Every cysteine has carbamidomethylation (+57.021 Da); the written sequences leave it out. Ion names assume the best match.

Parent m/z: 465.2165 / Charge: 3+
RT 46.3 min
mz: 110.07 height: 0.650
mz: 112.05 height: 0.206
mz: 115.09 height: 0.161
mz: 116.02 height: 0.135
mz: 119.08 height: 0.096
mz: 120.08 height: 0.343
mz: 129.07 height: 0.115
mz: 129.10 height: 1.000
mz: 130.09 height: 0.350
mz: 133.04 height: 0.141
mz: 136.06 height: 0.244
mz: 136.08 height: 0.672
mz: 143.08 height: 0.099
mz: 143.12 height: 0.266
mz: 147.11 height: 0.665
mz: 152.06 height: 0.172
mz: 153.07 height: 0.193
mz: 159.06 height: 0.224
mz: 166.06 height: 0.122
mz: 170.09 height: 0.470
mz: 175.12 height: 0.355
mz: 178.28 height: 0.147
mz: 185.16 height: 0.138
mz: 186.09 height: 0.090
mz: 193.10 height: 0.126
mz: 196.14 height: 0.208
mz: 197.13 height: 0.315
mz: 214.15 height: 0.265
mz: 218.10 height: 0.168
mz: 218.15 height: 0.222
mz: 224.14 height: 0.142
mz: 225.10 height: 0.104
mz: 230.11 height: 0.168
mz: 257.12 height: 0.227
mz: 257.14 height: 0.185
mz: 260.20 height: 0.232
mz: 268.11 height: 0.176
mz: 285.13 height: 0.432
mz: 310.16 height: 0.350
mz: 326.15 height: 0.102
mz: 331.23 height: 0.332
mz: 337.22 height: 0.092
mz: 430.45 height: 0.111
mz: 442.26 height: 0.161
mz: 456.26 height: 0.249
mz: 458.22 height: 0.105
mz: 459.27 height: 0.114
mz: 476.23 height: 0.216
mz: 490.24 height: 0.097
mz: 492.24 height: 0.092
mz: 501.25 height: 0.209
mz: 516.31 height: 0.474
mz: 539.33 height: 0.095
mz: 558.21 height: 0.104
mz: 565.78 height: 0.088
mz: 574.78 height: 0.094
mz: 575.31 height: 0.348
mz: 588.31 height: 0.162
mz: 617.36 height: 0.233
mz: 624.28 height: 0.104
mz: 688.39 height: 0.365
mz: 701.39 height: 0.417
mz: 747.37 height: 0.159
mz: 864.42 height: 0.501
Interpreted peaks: 147.11 [y1], 260.20 [y2], 331.23 [y3], 516.31 [y5], 617.36 [y6], 864.42 [y8], 501.25 [y9^2+], 574.78 [y10^2+], 129.10 [y1-H2O], 130.09 [y1-NH3], 442.26 [y4-NH3], 492.24 [y9-H2O^2+], 565.78 [y10-H2O^2+], 218.10 [a2], 257.12 [GQA internal], 110.07 [immonium H], 120.08 [immonium F], 133.04 [immonium C(cam)]
Matches: {"NMFHSCTGQALK": "firm, 99%"}
Mods: only the fixed ones
Chemical formula: C58H92N18O18S2
Calculated mass: 1392.6278 Da
Explained intensity: 39%
Bonds covered: 8 of 11
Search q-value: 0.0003
From protein: Small subunit processome component 20 homolog (Utp20, Q5XG71)
Residues: 237-248
Neutral mass: 1392.628 Da
Stretches of unproven order: N1-M2, S5-C6, G8-Q9

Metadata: The sample was sourced from Mus musculus. Proteins were digested with trypsin. Acquisition: HCD on LTQ Orbitrap.